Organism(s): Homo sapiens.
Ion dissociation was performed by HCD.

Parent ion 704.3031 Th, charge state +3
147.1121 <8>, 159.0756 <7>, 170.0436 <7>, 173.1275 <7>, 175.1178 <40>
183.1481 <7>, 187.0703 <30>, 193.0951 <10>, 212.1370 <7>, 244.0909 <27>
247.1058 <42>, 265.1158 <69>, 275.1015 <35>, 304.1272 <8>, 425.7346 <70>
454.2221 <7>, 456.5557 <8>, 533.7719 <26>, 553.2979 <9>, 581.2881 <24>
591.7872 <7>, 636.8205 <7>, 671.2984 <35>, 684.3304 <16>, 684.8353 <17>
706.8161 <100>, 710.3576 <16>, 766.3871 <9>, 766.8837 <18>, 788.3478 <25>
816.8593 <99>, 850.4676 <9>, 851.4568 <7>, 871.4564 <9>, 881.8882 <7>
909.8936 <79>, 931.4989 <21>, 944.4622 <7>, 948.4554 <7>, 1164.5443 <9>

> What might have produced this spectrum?
EYGEGYAC[+57.0215]DTDLRGWYR
Assignment confidence: almost certain

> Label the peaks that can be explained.
159.08: internal-GE-CO, 175.12: y1, 187.07: internal-GE, 244.09: internal-GEG, 265.12: a2, 275.10: b2-H2O, 425.73: y6++, 533.77: y8++, 671.30: y10++, 706.82: y11++, 788.35: y12++, 816.86: y13++, 850.47: y6, 909.89: y15++, 948.46: y7-NH3, 1164.54: y9-NH3

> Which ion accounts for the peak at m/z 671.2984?
The ion at m/z 671.2984 is y10++, corresponding to the last 10 residues (CDTDLRGWYR), charge 2+.

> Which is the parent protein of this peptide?
Uromodulin (UMOD, P07911), residues 188 to 204.

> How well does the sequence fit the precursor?
From the calculated m/z, 704.3023, an error of +1.1 ppm follows.